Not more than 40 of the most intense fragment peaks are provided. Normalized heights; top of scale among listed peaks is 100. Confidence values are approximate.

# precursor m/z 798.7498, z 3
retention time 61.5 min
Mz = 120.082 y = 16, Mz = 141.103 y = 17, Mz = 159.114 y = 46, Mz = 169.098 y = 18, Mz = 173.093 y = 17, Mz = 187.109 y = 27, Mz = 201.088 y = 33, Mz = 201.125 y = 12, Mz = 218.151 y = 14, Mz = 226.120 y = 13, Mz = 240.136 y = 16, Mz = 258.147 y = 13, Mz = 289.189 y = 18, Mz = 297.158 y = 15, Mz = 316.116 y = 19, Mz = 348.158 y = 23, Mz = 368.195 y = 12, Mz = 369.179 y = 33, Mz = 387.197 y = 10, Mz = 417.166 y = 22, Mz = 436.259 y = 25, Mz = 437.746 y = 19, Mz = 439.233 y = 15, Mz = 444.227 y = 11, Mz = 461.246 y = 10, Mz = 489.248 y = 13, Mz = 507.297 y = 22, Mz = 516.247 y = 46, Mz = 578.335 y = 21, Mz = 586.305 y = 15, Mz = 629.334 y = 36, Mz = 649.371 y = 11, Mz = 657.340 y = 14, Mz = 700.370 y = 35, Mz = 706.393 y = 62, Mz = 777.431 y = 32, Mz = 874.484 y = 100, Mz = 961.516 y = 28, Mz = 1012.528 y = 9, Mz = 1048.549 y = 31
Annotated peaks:
y2: 218.151
y3: 289.189
y4: 436.259
y5: 507.297
y6: 578.335
y7: 649.371
y8: 706.393
y9: 777.431
y10: 874.484
y10^2: 437.746
y11: 961.516
y12: 1048.549
b2: 187.109
b3: 258.147
y2-NH3: 201.125
b2-H2O: 169.098
b3-H2O: 240.136
b4-H2O: 369.179
b5-H2O: 516.247
b6-H2O: 629.334
b7-H2O: 700.370
a2: 159.114
int. TA: 173.093
int. AE: 201.088
int. PAG: 226.120
int. PAGA: 297.158
int. AED: 316.116
int. AEF: 348.158
int. PAGAA: 368.195
int. TAED: 417.166
int. PAGAAA: 439.233
int. AEFL: 461.246
immonium F: 120.082
Interpretation: SVAEFLAVTAEDLSSPAGAAAFAAK
ID confidence: firm, 99%
Mods: none
Molecular formula: C107H168N26O36
Precursor error: +6.7 ppm
Bond coverage: 13 of 24
Protein: Arf-GAP with SH3 domain, ANK repeat and PH domain-containing protein 3 (ASAP3, Q8TDY4)
Protein positions: 6-30
Species: Homo sapiens
Order not shown by the fragments: S1-V2, E4-L13, A24-K25

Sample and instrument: Organism: Homo sapiens. Fragmentation | HCD.